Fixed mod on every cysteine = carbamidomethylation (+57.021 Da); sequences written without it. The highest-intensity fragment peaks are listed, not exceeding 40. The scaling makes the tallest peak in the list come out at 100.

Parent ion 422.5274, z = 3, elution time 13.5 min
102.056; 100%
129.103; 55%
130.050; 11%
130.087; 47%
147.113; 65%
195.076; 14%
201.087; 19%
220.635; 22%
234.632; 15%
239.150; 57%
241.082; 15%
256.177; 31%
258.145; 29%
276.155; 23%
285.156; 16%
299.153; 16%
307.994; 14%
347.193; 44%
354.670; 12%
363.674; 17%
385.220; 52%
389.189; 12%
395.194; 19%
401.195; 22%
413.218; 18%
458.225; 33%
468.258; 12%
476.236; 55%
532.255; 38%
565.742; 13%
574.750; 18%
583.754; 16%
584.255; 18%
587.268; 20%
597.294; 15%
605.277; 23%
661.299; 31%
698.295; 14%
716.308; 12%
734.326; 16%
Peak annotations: 147.11 = y1+ +K, 276.16 = y2+ +E, 347.19 = y3+ +A, 476.24 = y4+ +E, 605.28 = y5+ +E, 734.33 = y6+ +E, 583.75 = y9++ +REM(+15.99), 256.18 = b2+ +VR, 385.22 = b3+ +E, 532.26 = b4+ +M(+15.99), 661.30 = b5+ +E, 129.10 = y1-H2O+, 130.09 = y1-NH3+, 258.15 = y2-H2O+, 458.23 = y4-H2O+, 587.27 = y5-H2O+, 716.31 = y6-H2O+, 574.75 = y9-H2O++, 239.15 = b2-NH3+, 468.26 = b4-CH4SO+, 401.20 = precursor-CH4SO+++, 201.09 = EA internal, 102.06 = imm E, 584.26 = y9++ M+1
Rank 1: VREM(+15.99)EEEAEK (0.99)
Molecular formula: C50H84N14O22S
Calculated mass: 1264.5605 Da
Bond coverage: 9 of 9
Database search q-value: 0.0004

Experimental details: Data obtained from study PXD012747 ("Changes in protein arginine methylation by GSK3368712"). organism=Homo sapiens. Digestion of the proteins employed trypsin. The spectra were recorded with HCD fragmentation.